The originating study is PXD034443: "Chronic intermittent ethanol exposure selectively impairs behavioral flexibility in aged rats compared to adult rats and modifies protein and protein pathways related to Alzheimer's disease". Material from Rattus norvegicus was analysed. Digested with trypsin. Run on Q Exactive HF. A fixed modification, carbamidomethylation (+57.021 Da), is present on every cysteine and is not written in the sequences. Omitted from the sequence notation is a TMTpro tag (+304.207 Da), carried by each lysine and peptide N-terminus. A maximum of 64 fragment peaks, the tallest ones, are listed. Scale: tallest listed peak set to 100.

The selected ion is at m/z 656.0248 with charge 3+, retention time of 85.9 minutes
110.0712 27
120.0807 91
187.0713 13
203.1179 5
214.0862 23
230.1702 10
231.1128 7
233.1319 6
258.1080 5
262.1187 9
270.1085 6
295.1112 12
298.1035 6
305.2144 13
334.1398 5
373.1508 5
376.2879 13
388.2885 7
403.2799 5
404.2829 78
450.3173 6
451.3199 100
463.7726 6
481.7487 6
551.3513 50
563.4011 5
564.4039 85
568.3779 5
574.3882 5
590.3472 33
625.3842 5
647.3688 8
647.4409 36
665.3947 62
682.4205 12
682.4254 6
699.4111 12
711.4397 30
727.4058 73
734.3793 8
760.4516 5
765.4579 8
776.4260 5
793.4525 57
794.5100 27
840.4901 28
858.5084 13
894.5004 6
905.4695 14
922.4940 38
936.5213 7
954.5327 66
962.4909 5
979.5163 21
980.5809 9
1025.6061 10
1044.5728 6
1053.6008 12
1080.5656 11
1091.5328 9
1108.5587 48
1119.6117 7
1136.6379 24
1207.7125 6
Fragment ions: 451.3199 = y1; 564.4039 = y2; 711.4397 = y3; 858.5084 = y4; 1044.5728 = y6; 404.2829 = b1; 551.3513 = b2; 665.3947 = b3; 793.4525 = b4; 922.4940 = b5; 979.5163 = b6; 1108.5587 = b7; 647.4409 = y3-CH4SO; 794.5100 = y4-CH4SO; 776.4260 = b4-NH3; 905.4695 = b5-NH3; 962.4909 = b6-NH3; 1091.5328 = b7-NH3; 376.2879 = a1; 765.4579 = a4; 894.5004 = a5; 1080.5656 = a7; 187.0713 = internal EG; 258.1080 = internal QE; 262.1187 = internal FN; 295.1112 = internal FM(ox); 334.1398 = internal GEF; 120.0807 = immonium F; 305.2144 = tag ion
Possible sequences:
- VFNQEGEFM(ox)LK [99%]
Molecular formula: C77[13C]14H142N16[15N]4O25S
Calculated monoisotopic mass: 1965.0527 Da
Error: -0.1 ppm
Intensity explained: 65%
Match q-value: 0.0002
Protein: Tripartite motif-containing protein 2 (Trim2, D3ZQG6)
Location: 648-658
Taxon: Rattus norvegicus
Precursor neutral mass: 1965.053 Da
Order not fixed by the main ion series: none